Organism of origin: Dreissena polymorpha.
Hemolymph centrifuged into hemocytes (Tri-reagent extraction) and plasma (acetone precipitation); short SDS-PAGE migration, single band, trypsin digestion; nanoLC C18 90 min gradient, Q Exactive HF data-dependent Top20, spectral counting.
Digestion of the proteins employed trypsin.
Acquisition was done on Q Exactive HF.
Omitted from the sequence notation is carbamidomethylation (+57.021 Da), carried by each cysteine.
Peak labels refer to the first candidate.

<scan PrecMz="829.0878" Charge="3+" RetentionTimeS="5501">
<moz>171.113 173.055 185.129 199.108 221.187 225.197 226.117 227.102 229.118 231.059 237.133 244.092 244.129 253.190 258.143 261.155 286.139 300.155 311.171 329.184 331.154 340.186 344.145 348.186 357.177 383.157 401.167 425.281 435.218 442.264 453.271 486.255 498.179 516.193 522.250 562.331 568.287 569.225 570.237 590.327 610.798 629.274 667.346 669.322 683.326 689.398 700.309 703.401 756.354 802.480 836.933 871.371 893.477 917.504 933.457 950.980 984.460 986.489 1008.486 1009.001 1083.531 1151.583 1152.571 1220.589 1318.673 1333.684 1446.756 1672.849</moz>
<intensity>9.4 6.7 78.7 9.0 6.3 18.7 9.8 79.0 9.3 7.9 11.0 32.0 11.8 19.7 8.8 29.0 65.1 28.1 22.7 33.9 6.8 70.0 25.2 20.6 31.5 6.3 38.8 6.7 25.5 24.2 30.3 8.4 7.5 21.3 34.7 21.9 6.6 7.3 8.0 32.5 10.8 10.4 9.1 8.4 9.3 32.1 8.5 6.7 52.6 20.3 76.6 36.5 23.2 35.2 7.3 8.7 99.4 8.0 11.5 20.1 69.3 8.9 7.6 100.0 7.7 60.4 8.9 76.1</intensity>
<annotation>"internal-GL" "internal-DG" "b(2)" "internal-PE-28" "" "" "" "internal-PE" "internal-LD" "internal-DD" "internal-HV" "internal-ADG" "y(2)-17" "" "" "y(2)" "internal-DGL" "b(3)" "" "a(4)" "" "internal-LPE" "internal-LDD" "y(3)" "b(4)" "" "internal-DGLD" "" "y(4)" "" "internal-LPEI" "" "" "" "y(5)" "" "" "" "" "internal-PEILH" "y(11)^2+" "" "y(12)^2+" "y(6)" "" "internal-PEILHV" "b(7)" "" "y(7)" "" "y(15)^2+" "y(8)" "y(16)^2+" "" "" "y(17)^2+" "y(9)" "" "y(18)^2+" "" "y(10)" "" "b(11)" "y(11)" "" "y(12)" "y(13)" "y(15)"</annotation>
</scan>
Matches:
1) LADGLDDLPEILHVLDSFSSSNK, high, 99%
PTMs: none
Formula: C109H173N27O39
Theoretical neutral mass: 2484.2384 Da
Mass error: +1.3 ppm
Explained intensity: 80%
Cleavages seen: 19 of 22
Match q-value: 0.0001
Measured neutral mass: 2484.242 Da